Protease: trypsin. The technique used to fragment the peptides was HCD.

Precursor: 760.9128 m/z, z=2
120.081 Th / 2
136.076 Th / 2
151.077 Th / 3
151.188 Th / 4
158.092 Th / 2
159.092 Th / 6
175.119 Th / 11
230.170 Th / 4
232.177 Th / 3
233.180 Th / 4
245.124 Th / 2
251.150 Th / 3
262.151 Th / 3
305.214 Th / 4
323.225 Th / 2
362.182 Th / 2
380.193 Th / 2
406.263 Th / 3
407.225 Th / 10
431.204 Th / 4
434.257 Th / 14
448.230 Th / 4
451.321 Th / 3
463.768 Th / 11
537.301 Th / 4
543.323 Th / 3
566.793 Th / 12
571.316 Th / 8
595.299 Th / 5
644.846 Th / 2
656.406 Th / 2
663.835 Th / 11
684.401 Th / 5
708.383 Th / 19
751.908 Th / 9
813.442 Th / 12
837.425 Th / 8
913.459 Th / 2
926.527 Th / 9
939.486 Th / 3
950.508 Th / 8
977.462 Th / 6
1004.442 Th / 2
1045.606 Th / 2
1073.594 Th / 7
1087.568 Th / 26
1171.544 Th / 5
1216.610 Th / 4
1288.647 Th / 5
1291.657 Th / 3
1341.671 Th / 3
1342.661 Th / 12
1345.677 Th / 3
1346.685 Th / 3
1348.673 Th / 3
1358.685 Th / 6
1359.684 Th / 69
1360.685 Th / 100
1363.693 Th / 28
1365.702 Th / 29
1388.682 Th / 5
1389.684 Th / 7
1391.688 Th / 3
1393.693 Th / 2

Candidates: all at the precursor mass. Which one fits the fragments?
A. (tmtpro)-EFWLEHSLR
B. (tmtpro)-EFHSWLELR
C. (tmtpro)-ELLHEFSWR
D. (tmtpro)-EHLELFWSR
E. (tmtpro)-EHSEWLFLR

(tmtpro)-EHLELFWSR (D).

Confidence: 0.99
Fragment annotation: 1087.57 [y8+], 708.38 [y5+], 434.26 [b1+], 813.44 [b4+], 463.77 [b5++], 175.12 [y1+], 407.23 [b4++], 751.91 [precursor-H2O++], 926.53 [b5+], 571.32 [b2+], 950.51 [y7+], 837.43 [y6+], 1073.59 [b6+], 159.09 [immonium W], 684.40 [b3+], 595.30 [y4+], 305.21 [intact tag], 537.30 [b6++], 448.23 [y3+], 431.20 [y3-NH3+], 406.26 [a1+], 543.32 [a2+], 262.15 [y2+], 1045.61 [a6+], 120.08 [immonium F], 656.41 [a3+], 158.09 [y1-NH3+], 362.18 [int. HLE-H2O], 380.19 [int. HLE], 245.12 [y2-NH3+]